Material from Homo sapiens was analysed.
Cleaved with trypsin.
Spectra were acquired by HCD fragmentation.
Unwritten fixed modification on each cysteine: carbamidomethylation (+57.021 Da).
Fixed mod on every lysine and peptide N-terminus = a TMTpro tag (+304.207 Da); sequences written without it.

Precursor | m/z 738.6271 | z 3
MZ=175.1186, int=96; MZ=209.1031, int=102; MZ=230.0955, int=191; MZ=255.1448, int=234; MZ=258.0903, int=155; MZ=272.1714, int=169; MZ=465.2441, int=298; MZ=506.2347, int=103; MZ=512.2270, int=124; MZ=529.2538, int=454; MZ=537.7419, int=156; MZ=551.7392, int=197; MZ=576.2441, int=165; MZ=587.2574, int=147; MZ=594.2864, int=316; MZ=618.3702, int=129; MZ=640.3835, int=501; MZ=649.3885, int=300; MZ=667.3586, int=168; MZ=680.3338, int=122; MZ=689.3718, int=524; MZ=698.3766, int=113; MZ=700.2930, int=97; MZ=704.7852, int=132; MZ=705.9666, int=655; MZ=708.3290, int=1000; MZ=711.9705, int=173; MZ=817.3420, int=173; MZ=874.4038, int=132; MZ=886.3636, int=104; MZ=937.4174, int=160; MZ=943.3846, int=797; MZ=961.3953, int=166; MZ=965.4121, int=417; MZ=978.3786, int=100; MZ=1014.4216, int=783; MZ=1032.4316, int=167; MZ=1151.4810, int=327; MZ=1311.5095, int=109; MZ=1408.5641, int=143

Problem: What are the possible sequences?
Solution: CENPCHAGS[+79.9663]CQPCPR
P(correct): 0.99
Alternative assignments: none found

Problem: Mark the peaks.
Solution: 175.1186 y1; 209.1031 int(HA); 230.0955 int(PC-CO); 255.1448 y2-NH3; 258.0903 int(PC); 272.1714 y2; 465.2441 b1; 512.2270 y4-NH3; 529.2538 y4; 551.7392 b6^2; 576.2441 y10-H3PO4^2; 587.2574 b7^2; 594.2864 b2; 680.3338 a3; 704.7852 y12-H3PO4^2; 705.9666 p-H3PO4^3; 708.3290 b3; 817.3420 y6; 886.3636 y7-H3PO4; 937.4174 a5; 943.3846 y8-H3PO4; 965.4121 b5; 1014.4216 y9-H3PO4; 1151.4810 y10-H3PO4; 1311.5095 y11-H3PO4; 1408.5641 y12-H3PO4